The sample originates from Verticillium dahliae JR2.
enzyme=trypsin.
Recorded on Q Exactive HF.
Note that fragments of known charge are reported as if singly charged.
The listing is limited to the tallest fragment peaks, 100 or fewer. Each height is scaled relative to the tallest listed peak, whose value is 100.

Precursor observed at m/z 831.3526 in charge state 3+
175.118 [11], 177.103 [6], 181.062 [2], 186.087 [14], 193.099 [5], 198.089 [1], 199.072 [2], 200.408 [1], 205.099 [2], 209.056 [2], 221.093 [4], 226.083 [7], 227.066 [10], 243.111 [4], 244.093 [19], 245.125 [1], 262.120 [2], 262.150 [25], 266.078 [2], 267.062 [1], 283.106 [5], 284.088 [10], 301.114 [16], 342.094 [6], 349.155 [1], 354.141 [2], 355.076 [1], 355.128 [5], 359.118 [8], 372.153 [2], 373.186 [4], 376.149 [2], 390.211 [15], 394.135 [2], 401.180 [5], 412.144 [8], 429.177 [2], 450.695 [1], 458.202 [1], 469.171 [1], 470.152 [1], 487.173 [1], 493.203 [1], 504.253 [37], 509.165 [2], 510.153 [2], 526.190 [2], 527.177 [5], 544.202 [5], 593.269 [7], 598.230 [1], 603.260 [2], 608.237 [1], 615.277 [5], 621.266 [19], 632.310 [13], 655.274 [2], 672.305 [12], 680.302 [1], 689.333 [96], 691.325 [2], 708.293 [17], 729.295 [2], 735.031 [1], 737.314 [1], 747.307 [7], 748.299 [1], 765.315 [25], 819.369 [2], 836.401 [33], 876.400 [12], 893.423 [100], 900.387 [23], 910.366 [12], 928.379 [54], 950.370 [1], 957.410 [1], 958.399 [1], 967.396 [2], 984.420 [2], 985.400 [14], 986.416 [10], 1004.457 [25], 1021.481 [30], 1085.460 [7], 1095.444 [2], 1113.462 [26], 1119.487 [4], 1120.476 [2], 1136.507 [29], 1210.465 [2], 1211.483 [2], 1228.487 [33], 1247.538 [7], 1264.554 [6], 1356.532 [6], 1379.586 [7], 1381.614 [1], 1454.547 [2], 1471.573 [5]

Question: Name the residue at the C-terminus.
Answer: Arginine, written R.

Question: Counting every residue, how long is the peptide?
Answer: The peptide is 22 residues long.

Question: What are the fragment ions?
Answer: y_1 at 175.12, y_2 at 262.15, y_3 at 390.21, y_4 at 504.25, y_5 at 632.31, y_6 at 689.33, y_7 at 836.40, y_8 at 893.42, y_9 at 1021.48, y_10 at 1136.51, y_11 at 1264.55, y_12 at 1379.59, b_3 at 401.18, b_4 at 458.20, b_5 at 621.27, b_6 at 708.29, b_7 at 765.32, b_8 at 928.38, b_9 at 985.40, b_9 2+ at 493.20, b_10 at 1113.46, b_11 at 1228.49, b_12 at 1356.53, b_13 at 1471.57, y_2-NH3 at 245.13, y_6-NH3 at 672.31, y_7-NH3 at 819.37, y_8-NH3 at 876.40, y_9-NH3 at 1004.46, y_10-NH3 at 1119.49, y_11-NH3 at 1247.54, b_2-H2O at 227.07, b_7-H2O at 747.31, b_8-H2O at 910.37, b_9-H2O at 967.40, b_10-H2O at 1095.44, b_11-H2O at 1210.47, b_13-NH3 at 1454.55, a_3 at 373.19, a_5 at 593.27, a_6 at 680.30, a_8 at 900.39, a_9 at 957.41, a_10 at 1085.46, internal GF-CO at 177.10, internal GQ at 186.09, internal GY-CO at 193.10, internal GF at 205.10, internal GY at 221.09, internal QN at 243.11, internal QD at 244.09, internal GFG at 262.12, internal GQD at 301.11, internal DQD at 359.12, internal QDQ at 372.15

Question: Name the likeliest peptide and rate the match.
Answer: EDRGYSGYGQDQDQGFGQNQSR
ID confidence: 99%